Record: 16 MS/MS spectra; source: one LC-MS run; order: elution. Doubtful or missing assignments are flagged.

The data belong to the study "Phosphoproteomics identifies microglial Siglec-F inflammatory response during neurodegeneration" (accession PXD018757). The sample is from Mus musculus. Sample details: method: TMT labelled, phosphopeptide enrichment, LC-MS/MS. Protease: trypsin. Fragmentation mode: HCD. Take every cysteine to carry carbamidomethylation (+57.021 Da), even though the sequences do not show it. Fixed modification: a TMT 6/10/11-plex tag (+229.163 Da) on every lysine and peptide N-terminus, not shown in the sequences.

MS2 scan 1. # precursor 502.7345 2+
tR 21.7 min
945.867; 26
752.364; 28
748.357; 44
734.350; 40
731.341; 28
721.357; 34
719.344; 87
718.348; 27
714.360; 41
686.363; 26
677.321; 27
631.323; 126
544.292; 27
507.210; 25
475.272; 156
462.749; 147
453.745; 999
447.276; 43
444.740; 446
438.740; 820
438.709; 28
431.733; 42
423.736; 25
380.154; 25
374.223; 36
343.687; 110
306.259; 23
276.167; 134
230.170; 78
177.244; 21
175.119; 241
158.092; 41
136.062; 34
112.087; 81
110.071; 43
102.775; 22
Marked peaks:
175.119: y1
276.167: y2
374.223: b2
475.272: b3
158.092: y1-NH3
544.292: b4-H2O
631.323: b5-H3PO4
447.276: a3
453.745: prec-H3PO4^2
112.087: imm(R-NH3)
230.170: tag ion
Putative peptide: GSTSS(+79.97)TR, 65%; or GSTS(+79.97)STR, 25%
The site of the modification is ambiguous.

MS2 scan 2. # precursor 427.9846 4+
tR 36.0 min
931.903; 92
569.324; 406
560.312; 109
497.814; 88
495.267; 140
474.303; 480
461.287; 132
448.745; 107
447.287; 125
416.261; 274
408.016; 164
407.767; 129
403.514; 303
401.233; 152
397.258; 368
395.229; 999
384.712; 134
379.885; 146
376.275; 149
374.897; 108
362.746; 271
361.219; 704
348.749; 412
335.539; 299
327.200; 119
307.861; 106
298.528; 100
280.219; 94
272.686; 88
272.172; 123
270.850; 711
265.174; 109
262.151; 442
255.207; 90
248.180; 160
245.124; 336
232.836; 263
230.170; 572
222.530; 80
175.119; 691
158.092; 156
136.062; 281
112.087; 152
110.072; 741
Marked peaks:
175.119: y1
262.151: y2
361.219: y3
474.303: y4
362.746: b2^2
158.092: y1-NH3
245.124: y2-NH3
397.258: b3-H3PO4^2
461.287: b4-H3PO4^2
569.324: b6-H3PO4^2
110.072: imm(H)
112.087: imm(R-NH3)
230.170: tag ion
Putative peptide: KHS(+79.97)QTDLVSR, 98%
Molecular formula: C64[13C]8H124N19[15N]2O24P
Mass error: +1.1 ppm
Explained intensity: 47%

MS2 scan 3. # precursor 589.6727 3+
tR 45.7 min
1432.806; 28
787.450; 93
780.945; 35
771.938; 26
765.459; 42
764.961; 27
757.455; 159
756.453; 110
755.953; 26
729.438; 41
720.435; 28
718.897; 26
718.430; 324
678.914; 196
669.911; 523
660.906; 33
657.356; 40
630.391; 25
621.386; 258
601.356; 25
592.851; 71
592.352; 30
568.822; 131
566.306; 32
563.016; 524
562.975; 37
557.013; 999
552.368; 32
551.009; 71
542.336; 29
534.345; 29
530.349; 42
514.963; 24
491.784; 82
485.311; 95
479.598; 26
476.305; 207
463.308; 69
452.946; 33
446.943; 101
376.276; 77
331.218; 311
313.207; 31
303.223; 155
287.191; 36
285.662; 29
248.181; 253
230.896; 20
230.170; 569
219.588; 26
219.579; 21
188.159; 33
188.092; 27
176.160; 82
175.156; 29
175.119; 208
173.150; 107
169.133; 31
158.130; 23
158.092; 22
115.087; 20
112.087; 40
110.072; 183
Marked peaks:
376.276: y1
463.308: y2
534.345: y3
718.430: y5
718.897: y9^2
479.598: y9^3
331.218: b1
787.450: y6-H3PO4
669.911: y9-H3PO4^2
476.305: b5-H3PO4^2
303.223: a1
557.013: prec-H3PO4^3
552.368: PPK internal
230.170: tag ion
Putative peptide: TPPKS(+79.97)PSASK, 98%
Molecular formula: C67[13C]12H135N15[15N]3O24P
Mass error: +0.8 ppm
Explained intensity: 49%

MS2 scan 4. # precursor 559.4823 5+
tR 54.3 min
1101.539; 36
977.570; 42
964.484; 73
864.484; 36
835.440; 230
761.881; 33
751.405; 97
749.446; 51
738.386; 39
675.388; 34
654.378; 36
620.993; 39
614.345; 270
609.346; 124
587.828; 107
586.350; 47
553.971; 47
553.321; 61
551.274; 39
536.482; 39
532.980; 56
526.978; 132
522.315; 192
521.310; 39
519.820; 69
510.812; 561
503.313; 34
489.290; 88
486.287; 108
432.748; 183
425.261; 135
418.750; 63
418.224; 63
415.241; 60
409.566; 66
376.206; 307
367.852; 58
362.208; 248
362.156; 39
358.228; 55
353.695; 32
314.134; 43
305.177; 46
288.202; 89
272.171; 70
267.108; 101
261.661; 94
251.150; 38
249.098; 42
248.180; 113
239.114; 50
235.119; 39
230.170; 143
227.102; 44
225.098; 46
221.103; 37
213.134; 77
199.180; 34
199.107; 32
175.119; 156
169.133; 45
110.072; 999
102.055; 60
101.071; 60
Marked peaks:
175.119: y1
288.202: y2
425.261: y3
213.134: y3^2
522.315: y4
261.661: y4^2
609.346: y5
305.177: y5^2
738.386: y6
835.440: y7
418.224: y7^2
964.484: y8
1101.539: y9
551.274: y9^2
367.852: y9^3
358.228: b1
486.287: b2
614.345: b3
751.405: b4
376.206: b4^2
864.484: b5
432.748: b5^2
977.570: b6
489.290: b6^2
553.321: b7^2
587.828: b8-H3PO4^2
586.350: a3
199.107: EP-CO internal
225.098: SH internal
227.102: EP internal
235.119: PH internal
239.114: HE-CO internal
249.098: HE-H2O internal
251.150: HL internal
267.108: HE internal
314.134: PES internal
362.156: SHH internal
101.071: imm(Q)
102.055: imm(E)
110.072: imm(H)
230.170: tag ion
Putative peptide: QQQHLLQS(+79.97)PVSHHEPESPHLR, 95%
Molecular formula: C115[13C]4H187N37[15N]O38P
Mass error: +1.4 ppm
Explained intensity: 70%

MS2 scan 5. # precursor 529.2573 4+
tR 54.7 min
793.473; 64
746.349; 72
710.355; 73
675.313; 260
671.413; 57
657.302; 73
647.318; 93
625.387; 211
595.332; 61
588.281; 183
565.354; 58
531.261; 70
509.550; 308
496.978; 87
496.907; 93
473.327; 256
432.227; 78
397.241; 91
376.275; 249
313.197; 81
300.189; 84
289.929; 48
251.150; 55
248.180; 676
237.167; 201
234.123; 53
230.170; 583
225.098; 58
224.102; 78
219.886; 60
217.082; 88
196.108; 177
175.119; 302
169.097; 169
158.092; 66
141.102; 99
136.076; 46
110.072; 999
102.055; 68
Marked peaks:
376.275: y1
473.327: y2
237.167: y2^2
531.261: b3
588.281: b4
675.313: b5
746.349: b6
657.302: b5-H2O
647.318: a5
102.055: imm(E)
230.170: tag ion
Putative peptide: EGDGSATTDAAPATS(+79.97)PK, 50%; or EGDGSATTDAAPAT(+79.97)SPK, 15%; or EGDGSAT(+79.97)TDAAPATSPK, 10%; or EGDGSATT(+79.97)DAAPATSPK, 10%
The site of the modification is ambiguous.

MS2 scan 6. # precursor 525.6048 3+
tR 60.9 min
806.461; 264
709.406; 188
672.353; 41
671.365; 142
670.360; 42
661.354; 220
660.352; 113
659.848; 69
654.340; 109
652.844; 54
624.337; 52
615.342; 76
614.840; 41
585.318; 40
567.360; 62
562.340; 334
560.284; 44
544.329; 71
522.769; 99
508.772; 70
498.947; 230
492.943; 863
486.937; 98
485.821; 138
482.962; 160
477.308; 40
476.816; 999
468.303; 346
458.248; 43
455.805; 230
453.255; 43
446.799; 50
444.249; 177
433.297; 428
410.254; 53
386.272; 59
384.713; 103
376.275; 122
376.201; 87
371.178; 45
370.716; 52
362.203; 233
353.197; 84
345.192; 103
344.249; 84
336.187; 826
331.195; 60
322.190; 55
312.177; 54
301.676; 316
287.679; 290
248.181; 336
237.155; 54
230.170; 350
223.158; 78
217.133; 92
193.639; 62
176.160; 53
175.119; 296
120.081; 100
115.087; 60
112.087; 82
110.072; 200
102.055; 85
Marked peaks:
376.275: y1
433.297: y2
562.340: y3
709.406: y4
806.461: y5
386.272: b1
193.639: b1^2
237.155: b2^2
301.676: b3^2
544.329: y3-H2O
585.318: b3-NH3
671.365: b4-H3PO4
336.187: b4-H3PO4^2
384.713: b5-H3PO4^2
458.248: b6-H3PO4^2
522.769: b7-H3PO4^2
492.943: prec-H3PO4^3
102.055: imm(E)
112.087: imm(R-NH3)
120.081: imm(F)
230.170: tag ion
Putative peptide: RSES(+79.97)PFEGK, 99%
Molecular formula: C60[13C]8H110N15[15N]2O23P
Mass error: +1.2 ppm
Explained intensity: 44%

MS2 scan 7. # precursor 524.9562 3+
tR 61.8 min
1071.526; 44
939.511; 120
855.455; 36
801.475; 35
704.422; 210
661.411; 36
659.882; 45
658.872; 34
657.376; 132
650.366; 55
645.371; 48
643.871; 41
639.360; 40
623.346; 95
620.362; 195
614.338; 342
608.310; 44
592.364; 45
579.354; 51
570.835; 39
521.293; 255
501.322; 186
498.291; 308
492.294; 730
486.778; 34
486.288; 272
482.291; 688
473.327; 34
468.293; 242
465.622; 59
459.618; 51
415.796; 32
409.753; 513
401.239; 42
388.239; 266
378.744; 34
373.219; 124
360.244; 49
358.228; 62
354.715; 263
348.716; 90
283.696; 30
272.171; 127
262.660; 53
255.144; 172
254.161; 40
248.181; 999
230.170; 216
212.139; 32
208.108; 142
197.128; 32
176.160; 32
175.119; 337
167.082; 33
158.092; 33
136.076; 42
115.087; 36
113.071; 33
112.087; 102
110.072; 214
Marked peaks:
175.119: y1
272.171: y2
468.293: y4
409.753: y7^2
388.239: b2
501.322: b3
158.092: y1-NH3
254.161: y2-H2O
255.144: y2-NH3
704.422: y6-NH3
801.475: y7-NH3
401.239: y7-NH3^2
657.376: b5-H3PO4
360.244: a2
473.327: a3
492.294: prec-H3PO4^3
112.087: imm(R-NH3)
230.170: tag ion
Putative peptide: SAISS(+79.97)PPRPVPR, 85%; or SAIS(+79.97)SPPRPVPR, 15%
The site of the modification is ambiguous.
Molecular formula: C63[13C]4H115N19[15N]O21P
Mass error: +5.1 ppm
Explained intensity: 40%

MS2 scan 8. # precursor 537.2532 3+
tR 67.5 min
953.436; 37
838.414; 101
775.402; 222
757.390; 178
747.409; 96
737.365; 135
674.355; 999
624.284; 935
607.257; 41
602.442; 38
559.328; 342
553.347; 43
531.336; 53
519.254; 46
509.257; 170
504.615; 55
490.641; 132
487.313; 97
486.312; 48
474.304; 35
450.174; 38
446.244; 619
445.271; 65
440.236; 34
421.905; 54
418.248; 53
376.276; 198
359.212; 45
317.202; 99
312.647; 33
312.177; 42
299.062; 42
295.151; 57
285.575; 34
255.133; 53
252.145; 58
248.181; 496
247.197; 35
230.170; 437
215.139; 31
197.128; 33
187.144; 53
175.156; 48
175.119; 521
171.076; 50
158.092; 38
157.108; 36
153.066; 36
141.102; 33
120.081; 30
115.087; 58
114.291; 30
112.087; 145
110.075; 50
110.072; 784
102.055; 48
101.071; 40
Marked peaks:
175.119: y1
312.177: y2
440.236: y3
317.202: b1
446.244: b2
559.328: b3
674.355: b4
775.402: b5
157.108: y1-H2O
158.092: y1-NH3
295.151: y2-NH3
509.257: y4-H3PO4
255.133: y4-H3PO4^2
624.284: y5-H3PO4
312.647: y5-H3PO4^2
737.365: y6-H3PO4
838.414: y7-H3PO4
953.436: y8-H3PO4
757.390: b5-H2O
418.248: a2
531.336: a3
747.409: a5
187.144: TI-CO internal
197.128: TI-H2O internal
215.139: TI internal
101.071: imm(Q)
102.055: imm(E)
110.072: imm(H)
112.087: imm(R-NH3)
230.170: tag ion
Putative peptide: SELDTIDS(+79.97)QHR, 99%
Molecular formula: C60[13C]4H106N18[15N]O27P
Mass error: +1.9 ppm
Explained intensity: 77%

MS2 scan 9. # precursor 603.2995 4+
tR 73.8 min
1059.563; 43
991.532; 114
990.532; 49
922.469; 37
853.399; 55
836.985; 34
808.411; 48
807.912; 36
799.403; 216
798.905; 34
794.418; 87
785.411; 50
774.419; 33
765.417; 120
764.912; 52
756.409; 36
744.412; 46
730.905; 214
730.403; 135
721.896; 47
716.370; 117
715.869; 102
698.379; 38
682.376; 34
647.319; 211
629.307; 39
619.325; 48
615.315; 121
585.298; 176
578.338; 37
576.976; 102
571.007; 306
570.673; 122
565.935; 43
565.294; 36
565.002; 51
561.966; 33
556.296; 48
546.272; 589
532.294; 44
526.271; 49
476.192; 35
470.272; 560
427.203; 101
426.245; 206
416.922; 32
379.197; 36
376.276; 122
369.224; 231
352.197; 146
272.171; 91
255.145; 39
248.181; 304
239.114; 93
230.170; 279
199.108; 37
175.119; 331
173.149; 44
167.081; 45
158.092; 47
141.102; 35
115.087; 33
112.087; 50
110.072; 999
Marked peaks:
175.119: y1
272.171: y2
369.224: y3
470.272: y4
585.298: y5
698.379: y6
785.411: y7
730.403: y14^2
546.272: b4
647.319: b5
476.192: b7^2
158.092: y1-NH3
255.145: y2-NH3
352.197: y3-NH3
922.469: y9-NH3
721.896: y14-NH3^2
764.912: y15-H3PO4^2
629.307: b5-H2O
853.399: b7-H3PO4
427.203: b7-H3PO4^2
715.869: b13-H3PO4^2
807.912: b15-H3PO4^2
619.325: a5
199.108: TP internal
239.114: TH internal
578.338: PPRGLG internal
110.072: imm(H)
112.087: imm(R-NH3)
230.170: tag ion
716.370: b13-H3PO4^2 isotope
730.905: y14^2 isotope
808.411: b15-H3PO4^2 isotope
Putative peptide: SGGDTHS(+79.97)PPRGLGPSIDTPPR, 99%
Molecular formula: C96[13C]4H162N30[15N]O36P
Mass error: +2.0 ppm
Explained intensity: 66%

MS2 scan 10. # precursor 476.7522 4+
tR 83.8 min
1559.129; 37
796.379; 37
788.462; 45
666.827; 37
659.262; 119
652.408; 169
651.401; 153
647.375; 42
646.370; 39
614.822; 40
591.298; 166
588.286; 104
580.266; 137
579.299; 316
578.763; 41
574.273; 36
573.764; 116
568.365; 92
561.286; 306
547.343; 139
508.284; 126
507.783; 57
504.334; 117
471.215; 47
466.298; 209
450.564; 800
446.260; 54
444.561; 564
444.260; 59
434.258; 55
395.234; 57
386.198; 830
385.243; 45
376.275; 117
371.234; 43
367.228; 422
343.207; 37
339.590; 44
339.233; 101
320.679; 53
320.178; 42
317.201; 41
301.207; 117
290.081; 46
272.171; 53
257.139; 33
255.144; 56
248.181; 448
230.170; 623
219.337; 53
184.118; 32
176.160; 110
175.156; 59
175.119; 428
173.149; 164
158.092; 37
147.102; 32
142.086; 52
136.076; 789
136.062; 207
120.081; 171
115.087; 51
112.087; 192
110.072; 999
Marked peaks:
376.275: y1
504.334: y2
651.401: y3
788.462: y4
507.783: y6^2
367.228: b1
184.118: b1^2
466.298: b2
339.233: a1
110.072: imm(H)
120.081: imm(F)
230.170: tag ion
Putative peptide: HVLSGS(+79.97)PEHFQK, 50%; or HVLS(+79.97)GSPEHFQK, 45%
The site of the modification is ambiguous.

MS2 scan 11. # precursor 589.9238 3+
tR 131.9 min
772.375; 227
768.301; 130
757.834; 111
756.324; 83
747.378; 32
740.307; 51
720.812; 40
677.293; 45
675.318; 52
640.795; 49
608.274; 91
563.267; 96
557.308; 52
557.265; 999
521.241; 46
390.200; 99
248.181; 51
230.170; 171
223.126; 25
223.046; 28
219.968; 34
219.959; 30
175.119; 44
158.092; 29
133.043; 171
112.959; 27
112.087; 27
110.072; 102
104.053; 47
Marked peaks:
175.119: y1
390.200: b1
521.241: b2
608.274: b3
768.301: b4
158.092: y1-NH3
640.795: b8-NH3^2
740.307: a4
557.265: prec-H3PO4^3
104.053: imm(M)
112.087: imm(R-NH3)
133.043: imm(C(cam))
230.170: tag ion
Putative peptide: CMSCLPYRES(+79.97)R, 95%
Molecular formula: C66[13C]4H116N20[15N]O24PS3
Mass error: -0.6 ppm
Explained intensity: 65%

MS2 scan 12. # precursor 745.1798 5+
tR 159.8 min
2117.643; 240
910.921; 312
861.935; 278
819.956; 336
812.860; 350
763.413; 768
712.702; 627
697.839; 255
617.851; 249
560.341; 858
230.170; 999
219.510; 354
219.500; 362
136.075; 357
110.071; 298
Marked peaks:
560.341: y5^2
617.851: y6^2
763.413: y8^2
819.956: y9^2
812.860: b12^2
910.921: b14-H2O^2
136.075: imm(Y)
230.170: tag ion
Putative peptide: QGFPDRES(+79.97)PVSDLTSTGLYQDKQEEK, 55%

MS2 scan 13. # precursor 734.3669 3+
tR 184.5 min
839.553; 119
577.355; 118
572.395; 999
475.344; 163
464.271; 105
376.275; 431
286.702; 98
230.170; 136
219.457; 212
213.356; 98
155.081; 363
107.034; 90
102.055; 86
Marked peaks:
376.275: y1
475.344: y2
572.395: y3
286.702: y3^2
839.553: y6
464.271: b2
577.355: b3
155.081: PG internal
102.055: imm(E)
230.170: tag ion
Putative peptide: FSIGSDEDDS(+79.97)PGLPVK, 60%; or FSIGS(+79.97)DEDDSPGLPVK, 30%
The site of the modification is ambiguous.

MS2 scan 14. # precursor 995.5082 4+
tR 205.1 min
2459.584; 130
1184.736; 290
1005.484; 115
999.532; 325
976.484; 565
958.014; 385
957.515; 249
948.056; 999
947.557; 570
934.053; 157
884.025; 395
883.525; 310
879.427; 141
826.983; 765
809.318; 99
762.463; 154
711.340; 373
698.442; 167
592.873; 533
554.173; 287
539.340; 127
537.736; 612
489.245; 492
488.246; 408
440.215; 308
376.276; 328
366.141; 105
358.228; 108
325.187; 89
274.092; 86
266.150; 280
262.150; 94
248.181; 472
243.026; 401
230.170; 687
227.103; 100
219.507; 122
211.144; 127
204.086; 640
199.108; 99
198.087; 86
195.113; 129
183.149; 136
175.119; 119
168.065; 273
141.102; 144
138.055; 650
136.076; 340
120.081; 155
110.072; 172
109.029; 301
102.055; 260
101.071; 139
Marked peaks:
175.119: y1
262.150: y2
488.246: y4
809.318: y7
537.736: y10^2
358.228: b1
1184.736: b7
592.873: b7^2
762.463: b10^2
826.983: b11^2
883.525: b12^2
947.557: b13^2
711.340: y7-H3PO4
879.427: y9-H3PO4
440.215: y9-H3PO4^2
976.484: y10-H3PO4
266.150: PPA internal
325.187: PLN internal
101.071: imm(Q)
102.055: imm(E)
230.170: tag ion
884.025: b12^2 isotope
948.056: b13^2 isotope
Putative peptide: QLGLAKDPLEEIQPLNDLDESQPPAPGS(+79.97)PESR, 90%
Molecular formula: C164[13C]8H279N42[15N]2O61P
Mass error: +0.2 ppm
Explained intensity: 53%

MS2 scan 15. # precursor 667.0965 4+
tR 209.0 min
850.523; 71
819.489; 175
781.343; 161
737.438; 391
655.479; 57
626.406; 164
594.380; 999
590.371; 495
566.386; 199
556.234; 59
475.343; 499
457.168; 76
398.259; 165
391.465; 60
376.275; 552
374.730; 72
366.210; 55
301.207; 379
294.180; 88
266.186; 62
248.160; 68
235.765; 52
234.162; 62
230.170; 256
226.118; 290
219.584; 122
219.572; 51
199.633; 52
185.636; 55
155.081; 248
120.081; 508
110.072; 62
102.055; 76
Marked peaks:
376.275: y1
475.343: y2
590.371: y3
737.438: y4
850.523: y5
301.207: b1
398.259: b2
594.380: b4
819.489: b7
566.386: a4
155.081: PG internal
226.118: PGA internal
294.180: PPV internal
102.055: imm(E)
120.081: imm(F)
230.170: tag ion
Putative peptide: APPVPGAVS(+79.97)GGSGEVDELFDVK, 55%; or APPVPGAVSGGS(+79.97)GEVDELFDVK, 35%
The site of the modification is ambiguous.

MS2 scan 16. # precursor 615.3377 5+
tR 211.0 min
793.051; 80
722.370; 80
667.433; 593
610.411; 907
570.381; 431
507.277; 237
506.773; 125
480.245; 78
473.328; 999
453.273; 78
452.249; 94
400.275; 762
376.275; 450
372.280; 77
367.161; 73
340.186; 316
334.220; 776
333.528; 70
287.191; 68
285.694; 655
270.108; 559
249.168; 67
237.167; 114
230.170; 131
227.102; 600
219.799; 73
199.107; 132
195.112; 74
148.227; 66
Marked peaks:
376.275: y1
473.328: y2
237.167: y2^2
570.381: y3
285.694: y3^2
667.433: y4
334.220: y4^2
287.191: b1
400.275: b2
610.411: b4
372.280: a2
195.112: PP internal
199.107: PT internal
227.102: PE internal
270.108: PGD internal
340.186: PEL internal
367.161: PGDP internal
453.273: PELL internal
480.245: PGDPL internal
230.170: tag ion
Putative peptide: GIPLPTGDTS(+79.97)PEPELLPGDPLPPPK, 50%; or GIPLPT(+79.97)GDTSPEPELLPGDPLPPPK, 25%; or GIPLPTGDT(+79.97)SPEPELLPGDPLPPPK, 15%
The site of the modification is ambiguous.